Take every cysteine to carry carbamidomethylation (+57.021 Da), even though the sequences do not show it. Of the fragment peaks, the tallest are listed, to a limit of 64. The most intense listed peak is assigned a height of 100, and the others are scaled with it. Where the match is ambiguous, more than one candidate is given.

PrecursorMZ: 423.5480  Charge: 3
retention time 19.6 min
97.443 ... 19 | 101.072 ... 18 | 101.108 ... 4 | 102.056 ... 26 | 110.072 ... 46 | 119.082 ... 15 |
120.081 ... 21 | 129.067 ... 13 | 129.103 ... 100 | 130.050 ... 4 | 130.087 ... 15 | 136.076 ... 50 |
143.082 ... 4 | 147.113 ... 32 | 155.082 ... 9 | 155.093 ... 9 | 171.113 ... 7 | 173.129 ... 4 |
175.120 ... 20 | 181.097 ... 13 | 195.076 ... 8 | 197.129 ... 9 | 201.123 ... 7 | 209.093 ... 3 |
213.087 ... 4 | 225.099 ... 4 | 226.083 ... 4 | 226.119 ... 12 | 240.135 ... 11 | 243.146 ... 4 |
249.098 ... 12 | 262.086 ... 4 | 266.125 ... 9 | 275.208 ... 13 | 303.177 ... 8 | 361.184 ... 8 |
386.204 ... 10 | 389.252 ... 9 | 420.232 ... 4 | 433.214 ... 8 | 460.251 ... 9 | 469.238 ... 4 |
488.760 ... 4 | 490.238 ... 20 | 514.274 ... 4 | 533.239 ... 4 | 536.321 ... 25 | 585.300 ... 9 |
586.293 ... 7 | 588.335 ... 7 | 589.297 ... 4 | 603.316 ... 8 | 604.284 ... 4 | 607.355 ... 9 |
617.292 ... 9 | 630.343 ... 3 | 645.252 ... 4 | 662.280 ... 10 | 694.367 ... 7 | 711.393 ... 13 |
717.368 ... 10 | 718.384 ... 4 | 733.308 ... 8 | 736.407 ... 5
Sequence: KQEM[Oxidation]EAFNKK (almost certain, 99%)
Mods: oxidation on M4
Molecular formula: C54H89N15O18S
Explained intensity: 43%
Cleavages seen: 7 of 9
Protein match: Spectrin beta chain (Sptbn2, Q68FG2)
Neutral mass: 1267.622 Da
Order taken from the database: K1-E3
Labelled peaks:
| m/z | ion |
|---|---|
| 147.113 | y1 |
| 275.208 | y2 |
| 389.252 | y3 |
| 536.321 | y4 |
| 607.355 | y5 |
| 736.407 | y6 |
| 386.204 | b3 |
| 533.239 | b4 |
| 662.280 | b5 |
| 129.103 | y1-H2O |
| 130.087 | y1-NH3 |
| 718.384 | y6-H2O |
| 433.214 | y7-H2O(2+) |
| 240.135 | b2-NH3 |
| 469.238 | b4-CH4SO |
| 645.252 | b5-NH3 |
| 101.108 | a1 |
| 101.072 | Imm-Q |
| 102.056 | Imm-E |
| 120.081 | Imm-F |

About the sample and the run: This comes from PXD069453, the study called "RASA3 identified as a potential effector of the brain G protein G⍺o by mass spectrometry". Species: Mus musculus. Experimental condition: material: whole brain lysate immunoprecipitate; treatment: anti-Gαo IP, GTPγS; dose: 100 µM nucleotide; extract: gel plug in-gel tryptic digest. The digesting enzyme was trypsin. Spectra were recorded on Q Exactive Plus using HCD fragmentation.